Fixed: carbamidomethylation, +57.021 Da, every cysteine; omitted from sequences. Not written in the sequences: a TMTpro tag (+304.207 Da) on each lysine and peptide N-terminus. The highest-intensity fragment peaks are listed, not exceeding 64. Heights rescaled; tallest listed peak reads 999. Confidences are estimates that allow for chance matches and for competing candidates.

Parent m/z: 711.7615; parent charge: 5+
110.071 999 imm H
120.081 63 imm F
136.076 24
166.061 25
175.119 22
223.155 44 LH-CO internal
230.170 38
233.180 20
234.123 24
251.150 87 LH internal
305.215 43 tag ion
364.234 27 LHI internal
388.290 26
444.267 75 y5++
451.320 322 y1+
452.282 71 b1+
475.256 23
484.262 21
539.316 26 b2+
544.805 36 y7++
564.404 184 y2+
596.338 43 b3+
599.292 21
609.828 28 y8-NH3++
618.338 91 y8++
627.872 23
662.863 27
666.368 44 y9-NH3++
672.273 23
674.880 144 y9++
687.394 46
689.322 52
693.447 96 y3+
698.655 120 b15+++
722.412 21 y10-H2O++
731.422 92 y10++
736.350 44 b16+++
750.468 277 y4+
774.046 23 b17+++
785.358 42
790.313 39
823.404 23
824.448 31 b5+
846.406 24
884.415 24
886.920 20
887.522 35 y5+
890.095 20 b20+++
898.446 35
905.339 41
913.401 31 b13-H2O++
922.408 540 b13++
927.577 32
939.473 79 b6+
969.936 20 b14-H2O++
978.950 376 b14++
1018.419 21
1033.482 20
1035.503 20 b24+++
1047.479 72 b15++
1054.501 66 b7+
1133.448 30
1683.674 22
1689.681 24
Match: FSGDLDDQTCREDLHILFSNHGEIK, confident, 99%
Modifications: only the fixed ones
Chemical formula: C142[13C]14H242N38[15N]4O50S
Mass error: -1.3 ppm
Backbone bonds with an ion: 17 of 24
Protein's organism: Homo sapiens
Observed mass: 3553.771 Da

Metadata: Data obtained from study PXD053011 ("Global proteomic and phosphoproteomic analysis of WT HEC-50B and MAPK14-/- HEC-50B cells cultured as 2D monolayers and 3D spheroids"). The analysed material came from Homo sapiens. Conditions of this sample: strain: HEC-50B; material: cells; time: 12 days culture; extract: phosphopeptides (Fe-NTA enrichment); mixed conditions: wild type and MAPK14 knockout, 2D monolayer and 3D spheroid; fraction: 2. Digestion was done with trypsin. Precursors were fragmented using HCD; instrument: Orbitrap Exploris 480.